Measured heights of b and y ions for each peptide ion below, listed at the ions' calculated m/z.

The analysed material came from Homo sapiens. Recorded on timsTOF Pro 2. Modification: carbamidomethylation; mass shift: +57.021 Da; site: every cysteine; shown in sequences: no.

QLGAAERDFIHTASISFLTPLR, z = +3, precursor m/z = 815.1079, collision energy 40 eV
1101.5687: 1000 <b10>; 599.3875: 860 <y5>;
849.4339: 855 <b16 2+>; 619.8174: 765 <b11 2+>;
1205.6888: 693 <y11>; 671.8775: 687 <y12 2+>;
1101.5869: 615 <y20 2+>; 979.5101: 586 <b18 2+>;
705.8599: 575 <b13 2+>; 833.4880: 536 <y7>;
841.4163: 525 <b8>; 670.3413: 497 <b12 2+>;
603.3481: 425 <y11 2+>; 1104.6411: 374 <y10>;
1238.6277: 357 <b11>; 988.4847: 330 <b9>;
1037.5576: 307 <y18 2+>; 1033.6040: 302 <y9>;
746.4559: 207 <y6>; 486.3035: 168 <y4>

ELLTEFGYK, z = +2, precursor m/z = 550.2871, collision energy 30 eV
857.4404: 1000 <y7>; 744.3563: 541 <y6>;
356.2180: 392 <b3>; 514.2660: 344 <y4>;
310.1761: 314 <y2>; 643.3086: 305 <y5>;
457.2657: 294 <b4>; 243.1339: 289 <b2>;
970.5244: 28 <y8>

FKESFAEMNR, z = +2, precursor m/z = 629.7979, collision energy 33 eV
983.4251: 1000 <y8>; 854.3825: 575 <y7>;
549.2449: 510 <y4>; 839.3934: 471 <b7>;
620.2820: 452 <y5>; 405.2133: 428 <b3>;
492.2453: 428 <b4>; 639.3137: 425 <b5>;
767.3505: 425 <y6>; 420.2024: 386 <y3>;
276.1707: 378 <b2>; 1084.4768: 324 <b9>

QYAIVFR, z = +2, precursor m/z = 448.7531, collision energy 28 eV
322.1874: 1000 <y2>; 421.2558: 984 <y3>;
605.3770: 657 <y5>; 363.1663: 482 <b3>;
768.4403: 363 <y6>; 534.3398: 291 <y4>

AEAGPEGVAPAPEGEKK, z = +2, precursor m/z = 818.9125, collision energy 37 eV
612.2624: 1000 <b7>; 711.3308: 738 <b8>;
1082.5841: 617 <y11>; 855.4570: 567 <y8>;
1176.5531: 518 <b13>; 926.4942: 447 <y9>;
1211.6266: 440 <y12>; 758.4043: 376 <y7>;
555.2409: 369 <b6>; 687.3672: 298 <y6>;
782.3679: 227 <b9>